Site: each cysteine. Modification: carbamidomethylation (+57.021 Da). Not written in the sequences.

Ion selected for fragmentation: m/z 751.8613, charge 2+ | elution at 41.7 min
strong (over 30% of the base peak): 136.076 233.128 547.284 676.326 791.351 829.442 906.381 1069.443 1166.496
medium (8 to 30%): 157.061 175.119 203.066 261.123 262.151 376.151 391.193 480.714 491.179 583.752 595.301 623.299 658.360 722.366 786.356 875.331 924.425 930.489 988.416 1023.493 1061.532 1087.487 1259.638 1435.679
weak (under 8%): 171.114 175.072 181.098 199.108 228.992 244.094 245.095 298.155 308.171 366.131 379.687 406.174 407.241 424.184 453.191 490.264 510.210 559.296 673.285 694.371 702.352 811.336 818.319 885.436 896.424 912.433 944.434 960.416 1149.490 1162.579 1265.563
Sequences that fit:
1) ENPTMTPVELSER: 90%
Modifications: none | Formula: C62H103N17O24S | Calculated mass: 1501.7083 Da | Mass error: -0.1 ppm | Share of listed intensity explained: 11% | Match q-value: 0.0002
What each peak is:
y1 175.119
b2 244.094
y3 391.193
b4-H2O 424.184
y7 829.442
y8 930.489
y9 1061.532
y10 1162.579
y11 1259.638
Apparently also in the isolation window: SEYPM[Oxidation]AHGVVPYDDEGVESR, 3+, precursor 751.66. Ions: y2 262.151, y4 490.264, y5 547.284, y6 676.326, y7 791.351, y8 906.381, b9 988.416, y9 1069.443, b10 1087.487, y10 1166.496, y11 1265.563

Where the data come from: Sample conditions: organism: Metallosphaera javensis; material: whole cells; treatment: none (host monoculture). Protein digestion was performed with trypsin. Which instrument and fragmentation? Orbitrap Exploris 480 and HCD.